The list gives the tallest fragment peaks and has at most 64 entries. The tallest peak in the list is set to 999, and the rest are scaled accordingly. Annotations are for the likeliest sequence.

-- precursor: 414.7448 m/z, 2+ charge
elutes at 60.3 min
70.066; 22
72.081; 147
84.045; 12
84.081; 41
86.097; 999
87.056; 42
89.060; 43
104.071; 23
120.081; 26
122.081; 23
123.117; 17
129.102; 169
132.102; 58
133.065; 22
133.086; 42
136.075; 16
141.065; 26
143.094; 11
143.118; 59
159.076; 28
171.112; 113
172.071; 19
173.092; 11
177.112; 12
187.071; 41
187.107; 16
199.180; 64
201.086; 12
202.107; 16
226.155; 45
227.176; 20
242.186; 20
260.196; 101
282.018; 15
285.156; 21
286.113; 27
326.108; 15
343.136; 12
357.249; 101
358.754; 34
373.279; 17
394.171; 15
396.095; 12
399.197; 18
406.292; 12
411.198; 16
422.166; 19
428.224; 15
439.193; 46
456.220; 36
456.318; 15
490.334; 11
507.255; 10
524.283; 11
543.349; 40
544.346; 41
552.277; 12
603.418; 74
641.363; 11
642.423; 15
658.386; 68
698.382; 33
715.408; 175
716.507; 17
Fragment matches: y1 +L = 132.102, y2 +K = 260.196, y3 +P = 357.249, y4 +V = 456.318, y5 +S = 543.349, y6 +V = 642.423, b2 +AD = 187.071, y2-H2O = 242.186, a2 = 159.076, int VS = 187.107, int PK = 226.155, imm(P) = 70.066, imm(V) = 72.081, imm(K-NH3) = 84.081, imm(L/I) = 86.097
Top hit: ADVSVPKL
Confidence: 99%
Bond coverage: 6 of 7 | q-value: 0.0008 | Protein's organism: Homo sapiens | Precursor neutral mass: 827.475 Da

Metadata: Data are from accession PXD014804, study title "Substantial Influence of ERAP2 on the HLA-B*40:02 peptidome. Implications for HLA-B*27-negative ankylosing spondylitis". Sample from Homo sapiens. Sample details: strain: HMy2.C1R transfected with HLA-B*40:02; material: B lymphoblastoid cells; extract: HLA class I-bound peptides (W6/32 immunoaffinity, acid elution). The peptides were measured without protease digestion. Fragment spectra were generated by HCD and measured on Q Exactive.